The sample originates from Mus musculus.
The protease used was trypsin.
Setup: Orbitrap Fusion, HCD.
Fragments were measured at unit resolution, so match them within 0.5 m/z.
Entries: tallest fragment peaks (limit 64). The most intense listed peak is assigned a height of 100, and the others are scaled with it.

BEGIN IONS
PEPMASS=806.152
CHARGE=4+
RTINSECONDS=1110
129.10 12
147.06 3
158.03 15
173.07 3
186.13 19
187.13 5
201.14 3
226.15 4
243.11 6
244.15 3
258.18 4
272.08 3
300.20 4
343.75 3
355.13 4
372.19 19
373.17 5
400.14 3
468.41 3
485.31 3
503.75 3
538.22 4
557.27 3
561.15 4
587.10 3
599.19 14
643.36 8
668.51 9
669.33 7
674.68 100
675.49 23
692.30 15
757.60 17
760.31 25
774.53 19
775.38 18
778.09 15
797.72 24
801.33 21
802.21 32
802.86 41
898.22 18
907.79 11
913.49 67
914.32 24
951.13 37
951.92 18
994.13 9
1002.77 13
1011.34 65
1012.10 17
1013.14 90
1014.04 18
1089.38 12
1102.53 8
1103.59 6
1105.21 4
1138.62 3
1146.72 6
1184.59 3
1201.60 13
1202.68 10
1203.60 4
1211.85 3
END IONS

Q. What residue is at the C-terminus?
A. Arginine, R.

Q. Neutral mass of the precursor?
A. It is 3220.579 Da, since (m/z − 1.00728) × 4 gives that value.

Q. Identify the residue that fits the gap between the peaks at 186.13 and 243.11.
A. Observed difference: 56.98. Matching residue: glycine (G). Residue mass: 57.02.

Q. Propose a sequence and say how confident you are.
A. NAGEIGEMKDGVPEGTQLQAHRNPTYRPR
Confidence: 99%
Alternatives: none in contention

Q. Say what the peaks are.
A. 272.08 y2 +PR | 692.30 y5 +TYR | 898.22 y15^2+ | 1011.34 y17^2+ +PE | 674.68 y17^3+ | 1089.38 y19^2+ +GV | 1146.72 y20^2+ +D | 951.13 y25^3+ | 994.13 y26^3+ +E | 1013.14 y27^3+ +G | 186.13 b2 +NA | 243.11 b3 +G | 372.19 b4 +E | 485.31 b5 +I | 1102.53 b11 | 1201.60 b12 +V | 226.15 b3-NH3 | 355.13 b4-NH3 | 1184.59 b12-NH3 | 643.36 a7 | 158.03 a2 or y1-NH3 | 599.19 y15^3+ or y9^2+ | 913.49 y24^3+ or b9-NH3 | 373.17 b4 isotope | 1103.59 b11 isotope | 1202.68 b12 isotope

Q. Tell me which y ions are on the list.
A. y2, y5, y15, y17, y19, y20, y25, y26 and y27.

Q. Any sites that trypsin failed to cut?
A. Missed cleavages: 2; C-terminal to K9 and R22.